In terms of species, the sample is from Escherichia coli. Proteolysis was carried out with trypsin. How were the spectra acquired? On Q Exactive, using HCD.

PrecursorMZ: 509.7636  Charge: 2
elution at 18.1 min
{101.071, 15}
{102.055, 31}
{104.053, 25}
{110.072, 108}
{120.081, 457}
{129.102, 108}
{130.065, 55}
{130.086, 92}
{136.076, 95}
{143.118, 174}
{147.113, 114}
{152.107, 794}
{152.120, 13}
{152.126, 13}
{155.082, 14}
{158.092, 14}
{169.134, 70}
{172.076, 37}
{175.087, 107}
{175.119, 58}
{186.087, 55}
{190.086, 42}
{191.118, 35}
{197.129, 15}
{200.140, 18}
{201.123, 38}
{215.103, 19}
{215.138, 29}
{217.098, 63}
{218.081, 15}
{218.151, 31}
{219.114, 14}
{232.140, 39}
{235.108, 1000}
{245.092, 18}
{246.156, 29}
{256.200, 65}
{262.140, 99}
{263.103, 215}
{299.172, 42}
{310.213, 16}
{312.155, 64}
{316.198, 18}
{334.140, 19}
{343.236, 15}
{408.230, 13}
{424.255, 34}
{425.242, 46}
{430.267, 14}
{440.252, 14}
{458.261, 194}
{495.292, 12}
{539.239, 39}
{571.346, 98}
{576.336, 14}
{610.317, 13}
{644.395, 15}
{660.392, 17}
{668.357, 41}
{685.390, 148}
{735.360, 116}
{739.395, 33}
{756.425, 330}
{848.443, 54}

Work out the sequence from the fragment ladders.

For the precursor at m/z 509.7636 in charge state 2+, the neutral mass is 1017.513 Da.

y series read C-terminus first; origin at water plus a proton (19.018):
y1 147.113: +128.095 = K
y2 262.140: +115.027 = D
y ion 458.261: +196.121 = a mass that would fit P + V
y ion 571.346: +113.085 = L/I
y ion 685.390: +114.044 = N
y ion 756.425: +71.035 = A
What remains between the final y ion and the whole peptide (MH+)? 262.09 = a mass that would fit D + F, or M + M

b-ion ladder, read starting at the N-terminus, from a single proton (1.007):
b2 263.103: +262.096 = a mass that would fit D + F, or M + M
b3 334.140: +71.037 = A

So far the sequence reads <262.096>ANL<196.121>DK, with masses in place of the unread parts. Each L may be isoleucine.

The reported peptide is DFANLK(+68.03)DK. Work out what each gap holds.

DF weighs 262.095, for the gap of 262.096.
K(+68.03) weighs 196.121, for the gap of 196.121.
Calculated mass 1017.513 Da; observed 1017.513 Da.

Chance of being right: 99%
Matched peaks:
120.081	imm. F
129.102	y1-H2O+
130.086	y1-NH3+
147.113	y1+
158.092	int(AN-CO)
186.087	int(AN)
191.118	int(FA-CO)
219.114	int(FA)
235.108	a2+
245.092	b2-H2O+
262.140	y2+
263.103	b2+
299.172	int(ANL)
310.213	int(LK(+68.03))
312.155	int(K(+68.03)D)
334.140	b3+
424.255	int(NLK(+68.03))
425.242	int(LK(+68.03)D)
440.252	y3-H2O+
458.261	y3+
495.292	int(ANLK(+68.03))
571.346	y4+
668.357	y5-NH3+
685.390	y5+
739.395	y6-NH3+
756.425	y6+